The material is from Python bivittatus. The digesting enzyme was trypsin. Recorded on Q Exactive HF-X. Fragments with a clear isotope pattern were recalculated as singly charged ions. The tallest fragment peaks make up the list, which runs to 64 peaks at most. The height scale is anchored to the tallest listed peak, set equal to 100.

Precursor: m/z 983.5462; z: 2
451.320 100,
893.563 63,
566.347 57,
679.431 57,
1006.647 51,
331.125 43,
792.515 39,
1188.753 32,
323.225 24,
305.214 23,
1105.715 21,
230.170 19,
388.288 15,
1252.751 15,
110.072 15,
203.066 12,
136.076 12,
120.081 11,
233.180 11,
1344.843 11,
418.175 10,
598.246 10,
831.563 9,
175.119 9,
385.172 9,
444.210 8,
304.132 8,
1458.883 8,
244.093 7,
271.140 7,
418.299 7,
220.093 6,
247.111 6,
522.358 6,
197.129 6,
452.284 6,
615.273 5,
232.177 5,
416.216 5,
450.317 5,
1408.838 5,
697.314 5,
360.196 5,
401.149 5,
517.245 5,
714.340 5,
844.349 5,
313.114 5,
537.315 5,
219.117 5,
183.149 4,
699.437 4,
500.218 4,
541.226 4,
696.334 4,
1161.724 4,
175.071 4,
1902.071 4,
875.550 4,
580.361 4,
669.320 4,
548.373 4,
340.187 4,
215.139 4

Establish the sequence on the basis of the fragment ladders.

The precursor at m/z 983.5462, charge 2+, has a neutral mass of 1965.078 Da.

y-ion series, C-terminus onward, starting at 19.018 (water plus a proton):
y1 451.320: +432.302 = K(+304.21)
y2 566.347: +115.027 = D
y3 679.431: +113.084 = L/I
y4 792.515: +113.084 = L/I
y5 893.563: +101.048 = T
y6 1006.647: +113.084 = L/I
y7 1105.715: +99.068 = V
y8 1252.751: +147.036 = M(+15.99)
y? 1408.838: +156.087 = a mass that would fit R, or G + V
From the final y ion to the full peptide (MH+): 557.25 = an open gap

From the N-terminus, the b series, with one proton (1.007) as its origin:
b2 203.066: +202.059 = a mass that would fit A + M, or D + S
b3 331.125: +128.059 = Q
b4 444.210: +113.085 = L/I
b6 615.273: +171.063 = a mass that would fit G + N
b7 714.340: +99.067 = V

The complement of y 1408.838 lies 114.04 from b 444.210: N
The complement of y 1408.838 lies 57.02 from b 615.273: G

What the steps support is [gap 202.059]QLNGVM[Oxidation]VLTLLDK[TMTpro]; they leave the rest open. L = Leu or Ile.

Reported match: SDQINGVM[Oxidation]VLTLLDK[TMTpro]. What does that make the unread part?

Gap 202.059 -> SD (202.059)
Peptide mass: 1965.078 Da (calculated).

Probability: 99%
Peaks accounted for:
* 175.071 = a2
* 197.129 = int. LT-H2O
* 203.066 = b2
* 215.139 = int. LT
* 219.117 = int. VM[Oxidation]-CO
* 244.093 = int. DQ
* 247.111 = int. VM[Oxidation]
* 271.140 = int. NGV
* 304.132 = int. GVM[Oxidation]
* 305.214 = tag ion
* 313.114 = b3-H2O
* 331.125 = b3
* 360.196 = int. M[Oxidation]VL
* 416.216 = a4
* 418.175 = int. NGVM[Oxidation]
* 444.210 = b4
* 451.320 = y1
* 541.226 = b5-NH3
* 566.347 = y2
* 598.246 = b6-NH3
* 615.273 = b6
* 679.431 = y3
* 696.334 = b7-H2O
* 697.314 = b7-NH3
* 714.340 = b7
* 792.515 = y4
* 844.349 = b8-NH3
* 875.550 = y5-H2O
* 893.563 = y5
* 1006.647 = y6
* 1105.715 = y7
* 1188.753 = y8-CH4SO
* 1252.751 = y8
* 1344.843 = y10-CH4SO
* 1408.838 = y10
* 1458.883 = y11-CH4SO